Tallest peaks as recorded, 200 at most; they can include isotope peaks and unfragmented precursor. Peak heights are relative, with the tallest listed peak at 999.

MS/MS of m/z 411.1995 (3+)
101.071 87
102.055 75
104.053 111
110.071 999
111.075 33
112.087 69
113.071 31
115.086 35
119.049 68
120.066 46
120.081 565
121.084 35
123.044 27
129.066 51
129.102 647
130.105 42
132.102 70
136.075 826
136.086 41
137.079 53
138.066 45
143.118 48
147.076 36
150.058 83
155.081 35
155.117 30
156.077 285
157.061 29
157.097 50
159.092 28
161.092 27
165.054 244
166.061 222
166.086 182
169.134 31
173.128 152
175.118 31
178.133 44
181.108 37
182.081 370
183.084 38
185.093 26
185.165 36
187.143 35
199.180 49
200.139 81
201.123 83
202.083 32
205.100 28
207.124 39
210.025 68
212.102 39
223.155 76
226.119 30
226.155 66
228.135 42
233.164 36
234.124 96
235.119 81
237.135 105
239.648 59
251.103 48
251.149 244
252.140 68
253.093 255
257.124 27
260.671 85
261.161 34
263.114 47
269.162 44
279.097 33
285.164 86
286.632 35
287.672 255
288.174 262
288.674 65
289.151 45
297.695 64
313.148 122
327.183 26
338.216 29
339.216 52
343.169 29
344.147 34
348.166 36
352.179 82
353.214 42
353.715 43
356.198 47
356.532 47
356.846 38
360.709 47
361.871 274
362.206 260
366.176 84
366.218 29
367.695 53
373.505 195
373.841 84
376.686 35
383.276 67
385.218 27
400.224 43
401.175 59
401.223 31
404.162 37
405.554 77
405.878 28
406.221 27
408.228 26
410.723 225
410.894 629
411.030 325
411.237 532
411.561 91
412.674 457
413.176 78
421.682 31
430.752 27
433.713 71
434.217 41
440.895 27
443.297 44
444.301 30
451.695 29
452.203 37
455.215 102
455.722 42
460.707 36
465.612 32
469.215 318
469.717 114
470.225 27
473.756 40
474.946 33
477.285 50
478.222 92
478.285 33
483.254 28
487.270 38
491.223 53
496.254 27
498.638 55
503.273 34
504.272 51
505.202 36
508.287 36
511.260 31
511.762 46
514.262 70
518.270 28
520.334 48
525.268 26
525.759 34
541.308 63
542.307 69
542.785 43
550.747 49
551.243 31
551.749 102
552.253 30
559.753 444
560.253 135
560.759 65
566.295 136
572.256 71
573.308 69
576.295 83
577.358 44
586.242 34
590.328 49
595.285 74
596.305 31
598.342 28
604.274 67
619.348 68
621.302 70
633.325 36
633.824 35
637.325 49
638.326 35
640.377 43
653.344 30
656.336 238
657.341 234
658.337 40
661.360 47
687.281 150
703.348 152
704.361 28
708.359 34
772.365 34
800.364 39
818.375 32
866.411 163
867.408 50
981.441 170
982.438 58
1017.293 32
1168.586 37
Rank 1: LHDYHRDLY
ID confidence: 99%
Theoretical neutral mass: 1230.5782 Da
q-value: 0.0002
Observed mass: 1230.577 Da
Order not fixed by the main ion series: R6-D7
Annotation:
* 182.081 = y1
* 566.295 = y4
* 703.348 = y5
* 352.179 = y5^2+
* 866.411 = y6
* 433.713 = y6^2+
* 981.441 = y7
* 491.223 = y7^2+
* 559.753 = y8^2+
* 373.505 = y8^3+
* 251.149 = b2
* 366.176 = b3
* 469.215 = b7^2+
* 525.759 = b8^2+
* 343.169 = y5-H2O^2+
* 550.747 = y8-H2O^2+
* 348.166 = b3-H2O
* 460.707 = b7-NH3^2+
* 223.155 = a2
* 385.218 = int RDL
* 572.256 = int DYHR
* 110.071 = Imm-H
* 112.087 = Imm-R-NH3
* 136.075 = Imm-Y
* 111.075 = Imm-H M+1
* 137.079 = Imm-Y M+1
* 183.084 = y1 M+1
* 373.841 = y8^3+ M+1
* 434.217 = y6^2+ M+1
* 469.717 = b7^2+ M+1
* 560.253 = y8^2+ M+1
* 560.759 = y8^2+ M+2
* 867.408 = y6 M+1
* 982.438 = y7 M+1

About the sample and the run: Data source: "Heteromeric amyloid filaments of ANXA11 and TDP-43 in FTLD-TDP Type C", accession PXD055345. The specimen is from Homo sapiens. The digestion used chymotrypsin. Mass spectrometer: Q Exactive Plus. Fragmentation method: HCD.